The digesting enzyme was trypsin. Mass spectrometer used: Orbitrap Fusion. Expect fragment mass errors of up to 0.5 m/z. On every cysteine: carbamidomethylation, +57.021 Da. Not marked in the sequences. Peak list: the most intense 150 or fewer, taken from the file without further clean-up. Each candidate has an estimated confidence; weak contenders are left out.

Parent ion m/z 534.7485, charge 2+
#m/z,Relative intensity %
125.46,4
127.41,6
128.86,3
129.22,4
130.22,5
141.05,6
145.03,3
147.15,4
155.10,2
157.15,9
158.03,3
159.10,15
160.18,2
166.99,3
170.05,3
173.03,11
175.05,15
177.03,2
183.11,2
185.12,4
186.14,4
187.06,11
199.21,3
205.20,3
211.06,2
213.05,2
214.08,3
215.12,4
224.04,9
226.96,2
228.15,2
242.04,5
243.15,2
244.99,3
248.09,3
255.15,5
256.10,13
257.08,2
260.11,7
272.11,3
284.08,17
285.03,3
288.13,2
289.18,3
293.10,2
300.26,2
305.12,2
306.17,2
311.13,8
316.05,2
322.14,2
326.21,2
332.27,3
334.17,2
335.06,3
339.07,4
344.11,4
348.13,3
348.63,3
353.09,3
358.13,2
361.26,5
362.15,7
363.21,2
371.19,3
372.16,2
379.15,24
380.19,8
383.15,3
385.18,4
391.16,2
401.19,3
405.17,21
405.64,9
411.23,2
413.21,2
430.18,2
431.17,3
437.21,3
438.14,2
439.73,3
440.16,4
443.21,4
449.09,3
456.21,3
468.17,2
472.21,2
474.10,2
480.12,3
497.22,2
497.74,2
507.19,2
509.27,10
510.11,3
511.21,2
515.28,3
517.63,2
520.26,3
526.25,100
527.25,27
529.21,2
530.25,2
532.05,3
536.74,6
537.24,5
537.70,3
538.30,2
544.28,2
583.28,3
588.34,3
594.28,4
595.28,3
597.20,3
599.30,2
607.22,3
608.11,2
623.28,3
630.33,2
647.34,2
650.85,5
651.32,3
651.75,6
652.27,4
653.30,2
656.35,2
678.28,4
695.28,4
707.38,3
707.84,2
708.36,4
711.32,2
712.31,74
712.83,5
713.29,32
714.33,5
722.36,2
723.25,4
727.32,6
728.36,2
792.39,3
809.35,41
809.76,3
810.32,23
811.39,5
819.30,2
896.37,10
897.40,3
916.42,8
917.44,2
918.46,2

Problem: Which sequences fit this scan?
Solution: GDSPWFGFR (99%)

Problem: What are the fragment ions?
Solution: [(175.05, "y1"), (322.14, "y2"), (379.15, "y3"), (526.25, "y4"), (712.31, "y5"), (809.35, "y6"), (405.17, "y6++"), (896.37, "y7"), (173.03, "b2"), (260.11, "b3"), (157.15, "y1-H2O"), (509.27, "y4-NH3"), (155.10, "b2-H2O"), (242.04, "b3-H2O"), (339.07, "b4-H2O"), (145.03, "a2"), (159.10, "W immonium"), (380.19, "y3 isotope"), (510.11, "y4-NH3 isotope"), (527.25, "y4 isotope"), (897.40, "y7 isotope")]

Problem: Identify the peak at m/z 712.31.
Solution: Peak at m/z 712.31, assigned y5: the last 5 residues (WFGFR), charge 1+.

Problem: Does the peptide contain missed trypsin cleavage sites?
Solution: None were missed.

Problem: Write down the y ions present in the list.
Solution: y1, y2, y3, y4, y5, y6 and y7.